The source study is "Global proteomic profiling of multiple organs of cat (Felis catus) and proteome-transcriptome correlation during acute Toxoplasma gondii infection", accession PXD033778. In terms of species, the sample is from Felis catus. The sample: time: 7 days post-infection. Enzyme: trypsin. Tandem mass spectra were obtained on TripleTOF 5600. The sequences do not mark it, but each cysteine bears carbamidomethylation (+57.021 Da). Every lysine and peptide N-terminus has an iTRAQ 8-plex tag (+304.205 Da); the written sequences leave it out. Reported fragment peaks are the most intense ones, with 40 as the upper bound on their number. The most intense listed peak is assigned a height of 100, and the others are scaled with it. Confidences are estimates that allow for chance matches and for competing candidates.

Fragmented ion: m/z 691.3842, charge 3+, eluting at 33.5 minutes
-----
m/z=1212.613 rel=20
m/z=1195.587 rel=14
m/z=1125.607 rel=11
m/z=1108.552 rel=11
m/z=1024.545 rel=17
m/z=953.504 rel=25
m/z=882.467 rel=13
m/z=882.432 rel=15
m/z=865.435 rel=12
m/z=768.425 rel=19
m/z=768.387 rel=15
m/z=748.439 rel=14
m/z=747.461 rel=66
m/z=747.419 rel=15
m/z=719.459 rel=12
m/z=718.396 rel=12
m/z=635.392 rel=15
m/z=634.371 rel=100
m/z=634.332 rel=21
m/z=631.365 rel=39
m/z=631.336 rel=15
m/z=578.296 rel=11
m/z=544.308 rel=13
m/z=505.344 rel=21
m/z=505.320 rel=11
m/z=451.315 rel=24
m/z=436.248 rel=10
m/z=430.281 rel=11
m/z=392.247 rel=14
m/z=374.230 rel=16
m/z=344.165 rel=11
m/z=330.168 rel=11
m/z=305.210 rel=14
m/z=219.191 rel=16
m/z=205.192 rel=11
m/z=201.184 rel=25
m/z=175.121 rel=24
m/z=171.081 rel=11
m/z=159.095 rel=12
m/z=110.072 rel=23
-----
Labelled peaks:
110.072  H immonium
175.121  y(1)
392.247  b(1)
430.281  y(4)
505.320  b(2)
631.365  y(6)
634.371  b(3)
747.461  b(4)
768.425  y(7)
865.435  y(8)-17
882.467  y(8)
953.504  y(9)
1024.545  y(10)
1108.552  y(11)-17
1125.607  y(11)
1195.587  y(12)-17
1212.613  y(12)
Proposed sequence: SLELISTAANHSNAAIR
Est. probability: 0.99
Modifications: only the fixed ones; Theoretical neutral mass: 2071.1329 Da; Mass error: -1.0 ppm; Matched intensity: 56%; Bonds covered: 13 of 16; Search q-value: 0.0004; Protein's organism: Felis catus